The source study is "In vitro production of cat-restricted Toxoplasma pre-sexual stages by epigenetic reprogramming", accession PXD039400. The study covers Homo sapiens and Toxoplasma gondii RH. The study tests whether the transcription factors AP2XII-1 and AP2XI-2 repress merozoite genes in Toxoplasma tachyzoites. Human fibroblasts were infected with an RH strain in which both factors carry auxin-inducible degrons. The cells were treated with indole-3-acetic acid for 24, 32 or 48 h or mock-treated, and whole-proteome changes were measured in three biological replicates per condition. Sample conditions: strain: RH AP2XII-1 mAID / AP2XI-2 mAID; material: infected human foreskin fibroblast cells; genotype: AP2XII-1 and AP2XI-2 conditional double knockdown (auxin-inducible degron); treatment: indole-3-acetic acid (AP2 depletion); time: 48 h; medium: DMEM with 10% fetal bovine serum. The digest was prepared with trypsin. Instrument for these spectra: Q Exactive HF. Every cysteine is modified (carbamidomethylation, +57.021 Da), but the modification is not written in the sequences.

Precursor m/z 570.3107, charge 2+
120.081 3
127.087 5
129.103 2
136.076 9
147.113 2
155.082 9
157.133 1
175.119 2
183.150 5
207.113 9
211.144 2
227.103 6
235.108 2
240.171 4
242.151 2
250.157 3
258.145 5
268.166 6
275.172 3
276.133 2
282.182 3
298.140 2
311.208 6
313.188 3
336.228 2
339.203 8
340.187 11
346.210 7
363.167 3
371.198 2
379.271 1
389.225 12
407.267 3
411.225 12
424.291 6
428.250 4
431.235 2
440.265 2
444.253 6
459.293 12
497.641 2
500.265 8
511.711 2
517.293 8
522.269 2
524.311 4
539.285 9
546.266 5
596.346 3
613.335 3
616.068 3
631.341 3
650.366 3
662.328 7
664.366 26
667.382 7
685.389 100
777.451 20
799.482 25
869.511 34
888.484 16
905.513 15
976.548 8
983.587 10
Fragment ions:
y1+ +K: 147.113
y4+ +QLE: 517.293
y5+ +F: 664.366
y6+ +L: 777.451
y6++: 389.225
y7+ +Q: 905.513
y8+ +A: 976.548
b2+ +YA: 235.108
b3+ +Q: 363.167
y1-H2O+: 129.103
y2-H2O+: 258.145
y7-NH3+: 888.484
y7-H2O++: 444.253
a2+: 207.113
AQL internal: 313.188
imm F: 120.081
imm Y: 136.076
Top candidate: YAQLFQLEK, probability 0.99
Mods: none; Molecular formula: C54H82N12O15; Monoisotopic mass: 1138.6023 Da; Intensity explained: 29%; Backbone bonds with an ion: 6 of 8; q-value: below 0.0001; Taxon: Toxoplasma gondii; Observed mass: 1138.607 Da
Further peaks fit a co-eluting peptide: GPIALPELAQK, charge 2, m/z 568.84; its peaks: b2+ 155.082, b3+ 268.166, y2+ 275.172, b4+ 339.203, y3+ 346.210, y4+ 459.293, y6+ 685.389, y8+ 869.511